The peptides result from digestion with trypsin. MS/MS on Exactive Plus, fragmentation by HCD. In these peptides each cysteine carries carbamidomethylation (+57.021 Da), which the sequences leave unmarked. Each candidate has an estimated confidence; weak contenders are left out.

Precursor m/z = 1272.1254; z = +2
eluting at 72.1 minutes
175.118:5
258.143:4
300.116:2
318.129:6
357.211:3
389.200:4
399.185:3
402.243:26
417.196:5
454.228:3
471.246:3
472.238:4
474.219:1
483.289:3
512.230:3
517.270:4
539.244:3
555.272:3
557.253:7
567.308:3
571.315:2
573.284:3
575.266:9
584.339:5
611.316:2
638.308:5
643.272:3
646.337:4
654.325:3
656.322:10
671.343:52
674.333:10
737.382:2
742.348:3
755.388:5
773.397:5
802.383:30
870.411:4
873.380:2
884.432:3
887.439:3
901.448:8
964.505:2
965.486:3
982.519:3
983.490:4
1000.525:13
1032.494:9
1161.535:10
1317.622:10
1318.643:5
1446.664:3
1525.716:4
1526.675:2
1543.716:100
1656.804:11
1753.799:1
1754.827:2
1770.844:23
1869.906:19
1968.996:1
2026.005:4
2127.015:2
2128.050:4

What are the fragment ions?
175.118 y1, 402.243 y3, 517.270 y4, 671.343 y6, 802.383 y7, 901.448 y8, 1032.494 y9, 1161.535 y10, 1317.622 y12, 1446.664 y13, 1543.716 y14, 1656.804 y15, 1770.844 y16, 1869.906 y17, 1968.996 y18, 2026.005 y19, 318.129 b3, 417.196 b4, 575.266 b6, 674.333 b7, 773.397 b8, 887.439 b9, 1000.525 b10, 654.325 y6-NH3, 884.432 y8-NH3, 1525.716 y14-H2O, 1526.675 y14-NH3, 1753.799 y16-NH3, 300.116 b3-H2O, 399.185 b4-H2O, 557.253 b6-H2O, 656.322 b7-H2O, 755.388 b8-H2O, 870.411 b9-NH3, 982.519 b10-H2O, 983.490 b10-NH3, 389.200 a4, 646.337 a7, 258.143 int VTG, 357.211 int VTGV, 454.228 int NLPE, 512.230 int PEGVE, 643.272 int PEGVEM

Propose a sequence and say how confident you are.
TTDVTGVVNLPEGVEMVMPGDNIR
Estimated confidence: secure

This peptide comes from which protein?
Elongation factor Tu (tuf, Q2RFP5), residues 341 to 364 (other genes whose proteins hold it: 1).